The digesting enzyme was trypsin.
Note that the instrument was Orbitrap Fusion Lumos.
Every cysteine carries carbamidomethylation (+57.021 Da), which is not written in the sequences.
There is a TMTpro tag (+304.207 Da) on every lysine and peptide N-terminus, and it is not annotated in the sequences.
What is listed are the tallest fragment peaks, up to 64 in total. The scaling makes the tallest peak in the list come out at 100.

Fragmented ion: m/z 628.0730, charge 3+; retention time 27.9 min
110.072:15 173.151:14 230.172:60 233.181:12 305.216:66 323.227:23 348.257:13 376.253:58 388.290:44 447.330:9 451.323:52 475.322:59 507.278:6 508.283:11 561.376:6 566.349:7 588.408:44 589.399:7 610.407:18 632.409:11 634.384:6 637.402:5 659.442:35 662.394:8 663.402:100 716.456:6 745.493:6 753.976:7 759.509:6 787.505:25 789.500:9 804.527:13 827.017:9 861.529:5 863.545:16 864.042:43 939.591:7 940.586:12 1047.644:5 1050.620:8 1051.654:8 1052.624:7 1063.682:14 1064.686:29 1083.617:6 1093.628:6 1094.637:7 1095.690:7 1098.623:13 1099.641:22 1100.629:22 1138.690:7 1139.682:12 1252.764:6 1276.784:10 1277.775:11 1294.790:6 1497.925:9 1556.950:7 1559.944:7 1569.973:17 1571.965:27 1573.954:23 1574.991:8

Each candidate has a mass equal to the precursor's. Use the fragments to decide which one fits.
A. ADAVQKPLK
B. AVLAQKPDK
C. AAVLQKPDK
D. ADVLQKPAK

Which one? B, AVLAQKPDK.

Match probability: 99%
Annotated peaks: 663.402 y3 | 305.216 intact tag | 475.322 b2 | 376.253 b1 | 451.323 y1 | 588.408 b3 | 659.442 b4 | 787.505 b5 | 610.407 b6++ | 348.257 a1 | 1277.775 y6-NH3 | 632.409 AQK internal | 1276.784 y6-H2O | 447.330 a2 | 1095.690 y4 | 753.976 y8++ | 566.349 y2 | 745.493 LAQK internal | 759.509 a5 | 1294.790 y6 | 716.456 b8++